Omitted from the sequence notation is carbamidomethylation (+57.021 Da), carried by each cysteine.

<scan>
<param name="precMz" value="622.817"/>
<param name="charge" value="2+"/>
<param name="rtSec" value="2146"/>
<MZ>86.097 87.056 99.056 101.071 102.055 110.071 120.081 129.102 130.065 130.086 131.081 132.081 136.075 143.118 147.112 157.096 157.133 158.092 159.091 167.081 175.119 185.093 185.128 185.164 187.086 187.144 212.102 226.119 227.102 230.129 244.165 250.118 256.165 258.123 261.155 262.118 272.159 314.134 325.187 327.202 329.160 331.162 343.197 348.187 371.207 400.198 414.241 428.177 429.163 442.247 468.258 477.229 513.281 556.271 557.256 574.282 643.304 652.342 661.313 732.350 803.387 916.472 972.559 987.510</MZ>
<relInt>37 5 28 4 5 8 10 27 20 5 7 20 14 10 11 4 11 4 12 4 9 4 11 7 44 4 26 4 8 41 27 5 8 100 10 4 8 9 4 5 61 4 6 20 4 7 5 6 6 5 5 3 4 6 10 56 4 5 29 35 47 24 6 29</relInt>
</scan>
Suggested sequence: AWALAASPESNK
Confidence in the match: 99%
Monoisotopic mass: 1243.6197 Da
Share of listed intensity explained: 69%
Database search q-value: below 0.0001
From protein: Coatomer subunit beta' (COPbeta2, B7FZS9)
Protein positions: 274-285
Measured neutral mass: 1243.619 Da
Annotation: y1 (147.112), y2 (261.155), y3 (348.187), y4 (477.229), y5 (574.282), y6 (661.313), y6 2+ (331.162), y7 (732.350), y8 (803.387), y9 (916.472), y10 (987.510), b2 (258.123), b3 (329.160), b4 (442.247), b5 (513.281), y1-H2O (129.102), y1-NH3 (130.086), y5-H2O (556.271), y5-NH3 (557.256), y6-H2O (643.304), a2 (230.129), internal SP-CO (157.096), internal AL-CO (157.133), internal SP-H2O (167.081), internal SP (185.093), internal AL (185.128), internal PE (227.102), internal ALA (256.165), internal SPE (314.134), internal ALAA (327.202), internal LAAS (343.197), internal WAL (371.207), internal PESN (428.177), immonium L/I (86.097), immonium N (87.056), immonium E (102.055), immonium W (159.091)

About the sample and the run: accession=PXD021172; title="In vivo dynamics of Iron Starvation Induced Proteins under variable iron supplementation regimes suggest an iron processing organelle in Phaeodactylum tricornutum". Species of origin: Phaeodactylum tricornutum. Experimental condition: material: cells. The enzyme used for digestion was trypsin. MS/MS acquired on Q Exactive Plus.